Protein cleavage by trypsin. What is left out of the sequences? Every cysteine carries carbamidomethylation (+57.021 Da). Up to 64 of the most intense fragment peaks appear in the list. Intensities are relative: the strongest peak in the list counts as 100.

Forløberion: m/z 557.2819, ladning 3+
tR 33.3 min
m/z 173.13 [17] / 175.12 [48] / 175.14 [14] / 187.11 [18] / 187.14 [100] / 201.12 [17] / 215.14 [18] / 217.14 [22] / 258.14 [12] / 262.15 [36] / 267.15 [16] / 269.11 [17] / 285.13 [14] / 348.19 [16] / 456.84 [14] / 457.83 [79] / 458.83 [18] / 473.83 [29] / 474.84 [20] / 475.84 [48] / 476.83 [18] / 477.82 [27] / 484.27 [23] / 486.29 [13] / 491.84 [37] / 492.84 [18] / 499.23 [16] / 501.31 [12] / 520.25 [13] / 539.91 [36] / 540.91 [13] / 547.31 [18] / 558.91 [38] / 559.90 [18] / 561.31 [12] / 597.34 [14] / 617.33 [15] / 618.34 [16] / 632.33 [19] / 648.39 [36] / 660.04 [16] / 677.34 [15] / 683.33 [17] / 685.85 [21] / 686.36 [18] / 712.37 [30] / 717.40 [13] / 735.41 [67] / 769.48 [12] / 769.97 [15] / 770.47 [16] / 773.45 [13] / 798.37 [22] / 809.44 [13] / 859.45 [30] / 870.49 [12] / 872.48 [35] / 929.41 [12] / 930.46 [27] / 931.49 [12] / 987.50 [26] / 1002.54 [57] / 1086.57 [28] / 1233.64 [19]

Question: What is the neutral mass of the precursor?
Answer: Taking the proton mass 1.00728 off the m/z and then multiplying by 3 gives 1668.824 Da.

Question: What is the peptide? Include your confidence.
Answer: PAMHFVDHSFQVVR (confidence 0.99)

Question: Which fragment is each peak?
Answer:
- 175.12: y1+
- 499.23: internal HFVD
- 501.31: y4+
- 617.33: y10++
- 648.39: y5+
- 677.34: y11-NH3++
- 683.33: b6+
- 685.85: y11++
- 717.40: y6-H2O+
- 735.41: y6+
- 798.37: b7+
- 872.48: y7+
- 987.50: y8+
- 1086.57: y9+
- 1233.64: y10+

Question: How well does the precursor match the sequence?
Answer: The calculated value is m/z 557.2804, and the resulting error is +2.6 ppm.

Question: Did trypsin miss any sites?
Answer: Missed sites: 0.

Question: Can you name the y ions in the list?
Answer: y1, y4, y5, y6, y7, y8, y9, y10 and y11.

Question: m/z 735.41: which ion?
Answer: The peak at m/z 735.41 is the ion y6+, which here means the last 6 residues (SFQVVR), charge 1+.